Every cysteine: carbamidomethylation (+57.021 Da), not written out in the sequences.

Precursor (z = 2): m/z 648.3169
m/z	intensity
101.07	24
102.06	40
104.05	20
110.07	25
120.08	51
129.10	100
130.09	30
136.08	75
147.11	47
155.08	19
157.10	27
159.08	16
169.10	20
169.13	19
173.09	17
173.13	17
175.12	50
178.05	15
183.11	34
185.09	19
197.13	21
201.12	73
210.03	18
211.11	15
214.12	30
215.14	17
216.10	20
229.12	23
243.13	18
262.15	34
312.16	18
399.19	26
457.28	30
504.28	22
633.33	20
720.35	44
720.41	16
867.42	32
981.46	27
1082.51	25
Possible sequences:
1) VNTNFSELESR: high, 99%
Modifications: none; Elemental formula: C54H86N16O21; Precursor error: +3.0 ppm; Intensity explained: 31%; Backbone bonds with an ion: 8 of 10; Measured neutral mass: 1294.619 Da
Fragment ions:
101.07	24	?
102.06	40	immonium E
104.05	20	?
110.07	25	?
120.08	51	immonium F
129.10	100	?
130.09	30	?
136.08	75	?
147.11	47	?
155.08	19	?
157.10	27	?
159.08	16	?
169.10	20	?
169.13	19	?
173.09	17	?
173.13	17	?
175.12	50	y1
178.05	15	?
183.11	34	?
185.09	19	?
197.13	21	?
201.12	73	?
210.03	18	?
211.11	15	?
214.12	30	b2
215.14	17	?
216.10	20	?
229.12	23	?
243.13	18	?
262.15	34	y2
312.16	18	?
399.19	26	?
457.28	30	?
504.28	22	y4
633.33	20	y5
720.35	44	y6
720.41	16	?
867.42	32	y7
981.46	27	y8
1082.51	25	y9

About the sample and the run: Enzyme used for proteolysis: trypsin. The measurements used Q Exactive as the mass spectrometer and HCD for fragmentation.